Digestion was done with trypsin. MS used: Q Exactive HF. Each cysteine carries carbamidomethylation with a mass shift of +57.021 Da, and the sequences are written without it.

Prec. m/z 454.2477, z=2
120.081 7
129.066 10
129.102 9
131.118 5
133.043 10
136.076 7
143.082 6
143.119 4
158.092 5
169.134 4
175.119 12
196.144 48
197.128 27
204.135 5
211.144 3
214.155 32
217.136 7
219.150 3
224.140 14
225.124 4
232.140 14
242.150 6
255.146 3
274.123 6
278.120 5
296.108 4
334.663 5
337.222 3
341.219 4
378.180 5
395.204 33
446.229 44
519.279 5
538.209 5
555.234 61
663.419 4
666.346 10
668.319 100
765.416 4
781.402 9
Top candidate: AAVFSEVGK
Confidence: very strong
Precursor error: -0.3 ppm
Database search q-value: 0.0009
Measured neutral mass: 906.481 Da
Order taken from the database: S5-V7, G8-K9
Marked peaks:
120.081  imm. F
129.102  y1-H2O
143.082  b2
204.135  y2
214.155  a3
224.140  b3-H2O
242.150  b3
519.279  y5
666.346  y6
765.416  y7